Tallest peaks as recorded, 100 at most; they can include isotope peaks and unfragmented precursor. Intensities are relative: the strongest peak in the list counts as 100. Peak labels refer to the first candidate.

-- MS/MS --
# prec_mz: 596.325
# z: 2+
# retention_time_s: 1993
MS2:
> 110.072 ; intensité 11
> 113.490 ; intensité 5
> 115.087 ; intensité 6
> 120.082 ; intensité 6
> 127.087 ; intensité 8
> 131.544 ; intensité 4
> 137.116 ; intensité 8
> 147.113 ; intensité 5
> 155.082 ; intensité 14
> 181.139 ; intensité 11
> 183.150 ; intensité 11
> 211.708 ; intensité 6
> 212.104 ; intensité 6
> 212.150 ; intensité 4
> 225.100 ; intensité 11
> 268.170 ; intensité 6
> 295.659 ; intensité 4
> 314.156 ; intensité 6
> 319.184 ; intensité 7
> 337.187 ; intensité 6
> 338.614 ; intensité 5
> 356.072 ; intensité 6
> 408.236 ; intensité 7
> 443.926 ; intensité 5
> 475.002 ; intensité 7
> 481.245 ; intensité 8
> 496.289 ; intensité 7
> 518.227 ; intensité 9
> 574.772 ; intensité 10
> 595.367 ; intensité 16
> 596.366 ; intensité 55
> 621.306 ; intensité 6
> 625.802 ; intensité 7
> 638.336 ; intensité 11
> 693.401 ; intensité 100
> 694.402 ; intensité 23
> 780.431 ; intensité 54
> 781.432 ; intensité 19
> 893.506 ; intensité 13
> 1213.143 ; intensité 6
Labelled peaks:
internal GP-CO: 127.087
internal GP: 155.082
y1: 181.139
y2: 268.170
b6-H2O: 481.245
y6: 693.401
y6 13C: 694.402
y7: 780.431
y7 13C: 781.432
y8: 893.506
Peptide candidates:
1. GSGPLSPSIQSR(+6) - 0.85
Modified residues: a heavy SILAC label on R12; Molecular formula: C43[13C]6H84N16O18; Calculated monoisotopic mass: 1190.6351 Da; Intensity explained: 49%; Cleavages seen: 5 of 11; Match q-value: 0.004; Protein match: Receptor-type tyrosine-protein phosphatase F (PTPRF, P10586); Location: 995-1006

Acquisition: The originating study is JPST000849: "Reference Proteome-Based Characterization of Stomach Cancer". Source species: Homo sapiens. Gastric cancer cell lysates mixed with a heavy SILAC-labelled reference proteome, digested, peptides fractionated, and fractions analysed by LC-MS/MS on a Q Exactive. Recorded for this sample: strain: SNU-16; material: cells; health: stomach cancer; fraction: fraction 6. Proteins were cut into peptides with trypsin. Spectra were acquired by HCD fragmentation; the instrument was Q Exactive.